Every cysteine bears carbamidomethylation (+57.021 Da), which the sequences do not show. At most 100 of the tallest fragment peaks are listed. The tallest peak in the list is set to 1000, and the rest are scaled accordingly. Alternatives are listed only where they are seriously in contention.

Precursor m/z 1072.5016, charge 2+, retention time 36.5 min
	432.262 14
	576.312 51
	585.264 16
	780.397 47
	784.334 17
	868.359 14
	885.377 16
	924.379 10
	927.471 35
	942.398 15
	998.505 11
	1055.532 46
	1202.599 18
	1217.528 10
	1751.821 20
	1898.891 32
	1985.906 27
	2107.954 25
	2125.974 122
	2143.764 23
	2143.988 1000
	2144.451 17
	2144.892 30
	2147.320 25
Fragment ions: 432.262: y_4, 576.312: y_6 +GS, 780.397: y_8 +GF, 927.471: y_9 +F, 998.505: y_10 +A, 1055.532: y_11 +G, 1202.599: y_12 +F, 1751.821: y_18, 1898.891: y_19 +F, 1985.906: y_20 +S, 784.334: b_8, 885.377: b_9 +T, 942.398: b_10 +G, 1217.528: b_13 +FGA, 924.379: b_10-H2O, 2143.988: p
ID: TGSFGYGNTGFGAFGFGSSGIR (prob. 99%)
Chemical formula: C97H134N26O30
Bonds covered: 12 of 21
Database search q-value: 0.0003
Protein match: Keratin-associated protein 15-1 (Krtap15-1, Q9QZU5)
Precursor neutral mass: 2142.989 Da
Termini: one end was not made by the enzyme

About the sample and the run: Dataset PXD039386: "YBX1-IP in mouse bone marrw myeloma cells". The biological source of the sample is Mus musculus. Experimental condition: material: bone marrow myeloma cells; treatment: immunoprecipitation with anti-YBX1 antibody; extract: YBX1 immunoprecipitate, in-gel trypsin digest. Protein cleavage by trypsin. Peptides were fragmented with CID and the spectra were recorded on Q Exactive HF.